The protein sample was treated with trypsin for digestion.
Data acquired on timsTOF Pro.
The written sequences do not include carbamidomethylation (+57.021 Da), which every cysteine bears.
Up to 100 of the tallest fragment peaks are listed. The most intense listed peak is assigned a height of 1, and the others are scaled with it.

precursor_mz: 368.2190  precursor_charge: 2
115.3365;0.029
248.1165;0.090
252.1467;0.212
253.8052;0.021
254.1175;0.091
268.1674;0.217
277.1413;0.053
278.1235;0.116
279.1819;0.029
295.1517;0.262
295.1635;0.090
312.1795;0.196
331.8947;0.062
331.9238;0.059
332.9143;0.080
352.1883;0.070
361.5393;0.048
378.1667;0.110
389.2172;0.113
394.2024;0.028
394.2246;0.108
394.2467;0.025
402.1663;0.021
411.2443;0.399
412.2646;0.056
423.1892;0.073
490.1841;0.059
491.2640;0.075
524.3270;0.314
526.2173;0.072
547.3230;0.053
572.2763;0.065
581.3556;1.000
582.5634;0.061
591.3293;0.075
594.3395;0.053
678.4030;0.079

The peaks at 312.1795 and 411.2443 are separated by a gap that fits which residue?
Difference 99.0648, in line with valine (V) (residue mass 99.0684).

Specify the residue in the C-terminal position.
The residue is arginine (R).

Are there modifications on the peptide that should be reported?
No modification to report.

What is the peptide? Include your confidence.
GPGIVHR [0.99]

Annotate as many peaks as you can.
m/z 268.1674: internal-PGI
m/z 295.1517: y2-NH3
m/z 312.1795: y2
m/z 394.2246: y3-NH3
m/z 411.2443: y3
m/z 524.3270: y4
m/z 581.3556: y5
m/z 678.4030: y6

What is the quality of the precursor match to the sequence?
Using the theoretical m/z of 368.2167, one obtains an error of +6.4 ppm.

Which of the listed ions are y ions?
y2, y3, y4, y5 and y6.

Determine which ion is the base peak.
The peak at m/z 581.3556 is y5: the last 5 residues (GIVHR), charge 1+.